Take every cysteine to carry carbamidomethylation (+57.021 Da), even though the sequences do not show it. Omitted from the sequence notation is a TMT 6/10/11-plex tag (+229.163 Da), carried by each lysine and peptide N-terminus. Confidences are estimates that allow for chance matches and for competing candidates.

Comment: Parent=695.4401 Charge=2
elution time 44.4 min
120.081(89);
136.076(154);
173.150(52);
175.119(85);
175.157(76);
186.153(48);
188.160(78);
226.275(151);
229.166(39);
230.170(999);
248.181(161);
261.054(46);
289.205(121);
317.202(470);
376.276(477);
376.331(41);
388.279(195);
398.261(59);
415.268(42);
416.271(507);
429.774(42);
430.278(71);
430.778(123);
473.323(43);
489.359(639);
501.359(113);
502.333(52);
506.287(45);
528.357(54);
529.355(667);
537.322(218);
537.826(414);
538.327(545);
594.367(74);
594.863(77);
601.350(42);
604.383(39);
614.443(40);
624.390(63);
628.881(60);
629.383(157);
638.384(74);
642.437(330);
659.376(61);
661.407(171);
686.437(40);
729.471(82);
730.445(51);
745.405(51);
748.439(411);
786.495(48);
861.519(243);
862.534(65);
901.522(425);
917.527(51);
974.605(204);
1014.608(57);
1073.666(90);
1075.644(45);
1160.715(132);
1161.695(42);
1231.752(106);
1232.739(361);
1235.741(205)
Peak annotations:
- y1 +K, 376.276
- y2 +I, 489.359
- y3 +D, 604.383
- y4 +G, 661.407
- y5 +S, 748.439
- y6 +I, 861.519
- y7 +L, 974.605
- y8 +V, 1073.666
- b1 +S, 317.202
- b2 +V, 416.271
- b3 +L, 529.355
- b4 +I, 642.437
- b5 +S, 729.471
- b6 +G, 786.495
- b7 +D, 901.522
- b8 +I, 1014.608
- b2-H2O, 398.261
- a1, 289.205
- a2, 388.279
- a3, 501.359
- a4, 614.443
- precursor-H2O++, 686.437
- intact tag, 230.170
Proposed peptide: SVLISGDIK (99%)
Modified residues: only the fixed ones; Chemical formula: C57[13C]8H114N12[15N]2O18; Mass error: +0.9 ppm; Bond coverage: 8 of 8; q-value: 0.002; Source protein: Protein FAM98B (FAM98B, Q52LJ0); Residues: 96-104; Precursor neutral mass: 1388.866 Da

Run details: This sample is of Homo sapiens origin. Sample conditions: strain: SaOS-2; material: osteosarcoma cells; tmt mix: MST4 overexpression and empty vector control, three replicates each. Proteins were proteolysed with trypsin. Mass spectrometer Orbitrap Fusion, fragmentation HCD.